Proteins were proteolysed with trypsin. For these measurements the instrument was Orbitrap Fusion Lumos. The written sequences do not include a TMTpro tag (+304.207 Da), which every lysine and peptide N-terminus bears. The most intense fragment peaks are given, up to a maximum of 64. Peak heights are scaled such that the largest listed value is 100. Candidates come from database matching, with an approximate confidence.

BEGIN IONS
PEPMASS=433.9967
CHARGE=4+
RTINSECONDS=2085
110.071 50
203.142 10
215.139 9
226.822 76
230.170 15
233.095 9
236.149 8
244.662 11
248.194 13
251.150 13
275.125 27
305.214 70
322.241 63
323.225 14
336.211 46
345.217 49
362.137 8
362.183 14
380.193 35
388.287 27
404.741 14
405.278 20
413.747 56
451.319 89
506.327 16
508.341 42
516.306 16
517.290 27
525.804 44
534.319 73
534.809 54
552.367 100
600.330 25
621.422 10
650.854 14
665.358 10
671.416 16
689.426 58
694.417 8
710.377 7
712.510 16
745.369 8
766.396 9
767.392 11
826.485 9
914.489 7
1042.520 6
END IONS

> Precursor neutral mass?
It is 1731.958 Da, since (m/z − 1.00728) × 4 gives that value.

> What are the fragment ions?
immonium H	110.071
internal TM	233.095
internal IH	251.150
internal HH	275.125
tag ion	305.214
y3-H2O 2+	336.211
y3 2+	345.217
internal TME	362.137
internal EIH-H2O	362.183
internal EIH	380.193
y4-H2O 2+	404.741
a1	405.278
y4 2+	413.747
y1	451.319
a2	506.327
b2-H2O	516.306
b2-NH3	517.290
y6-H2O 2+	525.804
b2	534.319
y6 2+	534.809
y2	552.367
y7 2+	600.330
y8 2+	650.854
b3	665.358
y3-H2O	671.416
y3	689.426
y4	826.485

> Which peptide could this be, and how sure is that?
QTMEIHHTK [99%]